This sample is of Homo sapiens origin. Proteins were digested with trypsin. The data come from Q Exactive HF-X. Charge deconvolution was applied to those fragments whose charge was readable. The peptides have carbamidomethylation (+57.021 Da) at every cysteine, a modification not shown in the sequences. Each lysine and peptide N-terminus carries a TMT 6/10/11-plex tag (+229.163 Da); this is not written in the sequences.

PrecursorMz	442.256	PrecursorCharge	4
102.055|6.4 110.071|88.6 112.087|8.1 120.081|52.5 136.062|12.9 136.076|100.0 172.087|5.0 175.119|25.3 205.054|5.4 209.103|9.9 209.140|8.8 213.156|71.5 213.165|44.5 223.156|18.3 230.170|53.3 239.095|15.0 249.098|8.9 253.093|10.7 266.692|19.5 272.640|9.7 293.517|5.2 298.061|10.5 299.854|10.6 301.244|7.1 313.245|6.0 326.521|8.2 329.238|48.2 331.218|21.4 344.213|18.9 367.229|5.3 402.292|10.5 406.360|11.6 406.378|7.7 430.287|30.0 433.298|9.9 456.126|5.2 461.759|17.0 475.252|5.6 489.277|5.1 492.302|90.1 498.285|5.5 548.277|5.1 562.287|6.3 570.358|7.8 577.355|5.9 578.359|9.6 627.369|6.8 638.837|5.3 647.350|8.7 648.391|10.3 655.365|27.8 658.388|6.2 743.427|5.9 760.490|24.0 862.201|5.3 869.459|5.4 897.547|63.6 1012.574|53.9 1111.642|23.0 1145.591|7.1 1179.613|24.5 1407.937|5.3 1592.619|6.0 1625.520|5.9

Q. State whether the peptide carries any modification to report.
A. Nope.

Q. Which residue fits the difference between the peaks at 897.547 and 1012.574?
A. The two peaks differ by 115.027; this matches aspartate (D), residue mass 115.027.

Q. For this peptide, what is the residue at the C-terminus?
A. Arginine, symbol R.

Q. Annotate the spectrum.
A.
* 175.12 = y(1) +R
* 266.69 = y(2)++ +K
* 760.49 = y(4) +VE
* 897.55 = y(5) +H
* 299.85 = y(5)+++
* 1012.57 = y(6) +D
* 1111.64 = y(7) +V
* 329.24 = b(1) +V
* 492.30 = b(2) +Y
* 655.37 = b(3) +Y
* 869.46 = b(5) +VD
* 301.24 = a(1)
* 627.37 = a(3)
* 253.09 = internal-DH
* 102.06 = immonium E
* 110.07 = immonium H
* 112.09 = immonium R-NH3
* 136.08 = immonium Y
* 230.17 = cleaved tag

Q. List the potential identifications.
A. VYYVDHVEKR (almost certain)

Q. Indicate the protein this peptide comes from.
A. E3 ubiquitin-protein ligase Itchy homolog (ITCH, Q96J02), residues 342 to 351.

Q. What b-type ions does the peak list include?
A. b1, b2, b3 and b5.

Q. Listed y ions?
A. y1, y2, y4, y5, y6 and y7.

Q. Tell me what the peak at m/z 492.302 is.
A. That's b(2) at m/z 492.302, in other words the first 2 residues (VY), charge 1+.